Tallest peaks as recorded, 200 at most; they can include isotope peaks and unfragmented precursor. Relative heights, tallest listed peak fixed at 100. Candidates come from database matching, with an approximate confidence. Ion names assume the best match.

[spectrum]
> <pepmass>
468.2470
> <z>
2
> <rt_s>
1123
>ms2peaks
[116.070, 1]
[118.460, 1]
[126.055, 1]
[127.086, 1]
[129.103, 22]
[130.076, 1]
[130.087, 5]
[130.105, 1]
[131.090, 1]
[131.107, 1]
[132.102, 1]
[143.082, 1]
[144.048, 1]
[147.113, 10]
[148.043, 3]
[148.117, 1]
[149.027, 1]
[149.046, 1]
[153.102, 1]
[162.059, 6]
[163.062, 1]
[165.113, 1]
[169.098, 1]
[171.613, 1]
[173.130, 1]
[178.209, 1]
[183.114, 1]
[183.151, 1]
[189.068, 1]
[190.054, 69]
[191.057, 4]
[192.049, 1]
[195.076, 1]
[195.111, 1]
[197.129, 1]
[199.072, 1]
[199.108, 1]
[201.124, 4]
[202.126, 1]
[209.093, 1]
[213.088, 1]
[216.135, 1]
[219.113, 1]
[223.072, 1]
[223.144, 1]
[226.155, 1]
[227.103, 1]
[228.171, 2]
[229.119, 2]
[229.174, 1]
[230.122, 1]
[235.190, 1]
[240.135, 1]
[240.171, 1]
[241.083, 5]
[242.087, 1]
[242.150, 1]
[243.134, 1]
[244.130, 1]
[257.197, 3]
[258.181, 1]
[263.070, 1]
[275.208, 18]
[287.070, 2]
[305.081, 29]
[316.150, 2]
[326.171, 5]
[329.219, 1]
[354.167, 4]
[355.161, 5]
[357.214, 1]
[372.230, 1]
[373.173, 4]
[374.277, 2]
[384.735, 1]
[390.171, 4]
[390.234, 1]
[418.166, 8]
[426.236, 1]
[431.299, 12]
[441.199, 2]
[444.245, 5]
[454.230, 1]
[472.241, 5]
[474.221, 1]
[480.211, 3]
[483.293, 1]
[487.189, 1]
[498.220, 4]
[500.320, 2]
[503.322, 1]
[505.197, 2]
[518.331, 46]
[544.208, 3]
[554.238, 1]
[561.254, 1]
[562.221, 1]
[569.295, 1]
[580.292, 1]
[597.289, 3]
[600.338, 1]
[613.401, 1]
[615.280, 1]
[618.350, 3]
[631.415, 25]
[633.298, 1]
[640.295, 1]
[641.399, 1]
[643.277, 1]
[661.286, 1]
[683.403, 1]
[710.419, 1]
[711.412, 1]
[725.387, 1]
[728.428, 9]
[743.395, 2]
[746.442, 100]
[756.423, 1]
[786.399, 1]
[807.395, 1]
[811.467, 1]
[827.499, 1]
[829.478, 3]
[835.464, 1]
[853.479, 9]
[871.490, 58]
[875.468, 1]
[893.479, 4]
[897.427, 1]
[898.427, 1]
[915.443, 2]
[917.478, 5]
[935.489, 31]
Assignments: 147.113 is y1; 275.208 is y2; 374.277 is y3; 431.299 is y4; 518.331 is y5; 631.415 is y6; 746.442 is y7; 190.054 is b1; 305.081 is b2; 418.166 is b3; 505.197 is b4; 562.221 is b5; 661.286 is b6; 129.103 is y1-H2O; 130.087 is y1-NH3; 257.197 is y2-H2O; 258.181 is y2-NH3; 500.320 is y5-H2O; 613.401 is y6-H2O; 728.428 is y7-H2O; 241.083 is b2-CH4SO; 287.070 is b2-H2O; 354.167 is b3-CH4SO; 441.199 is b4-CH4SO; 487.189 is b4-H2O; 498.220 is b5-CH4SO; 544.208 is b5-H2O; 597.289 is b6-CH4SO; 643.277 is b6-H2O; 725.387 is b7-CH4SO; 162.059 is a1; 390.171 is a3; 935.489 is p; 173.130 is LS-CO internal; 183.114 is LS-H2O internal; 201.124 is LS internal; 228.171 is VK internal; 229.119 is DL internal; 244.130 is SGV internal; 316.150 is DLS internal; 357.214 is LSGV internal; 373.173 is DLSG internal; 130.105 is y1-H2O isotope; 131.090 is y1-NH3 isotope; 131.107 is y1-H2O 2nd isotope; 148.117 is y1 isotope; 163.062 is a1 isotope; 191.057 is b1 isotope; 202.126 is LS internal isotope; 229.174 is VK internal isotope; 230.122 is DL internal isotope; 242.087 is b2-CH4SO isotope
Interpretation: [Acetyl]-M[Oxidation]DLSGVKK, confident
Molecular formula: C39H70N10O14S
Theoretical neutral mass: 934.4794 Da
Precursor mass error: +0.1 ppm
Backbone bonds with an ion: 7 of 7
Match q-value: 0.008
Observed mass: 934.479 Da
Order not shown by the fragments: none

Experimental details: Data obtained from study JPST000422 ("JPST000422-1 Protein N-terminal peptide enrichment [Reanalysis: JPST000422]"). Experimental condition: run type: fraction series; organism: Homo sapiens; strain: HEK293T; material: cells; extract: TrypN digest, SCX salt gradient fractionation; fraction: SCX fraction 16. Cleavage enzyme: trypsin. Measurements were performed with Orbitrap Fusion Lumos as the instrument.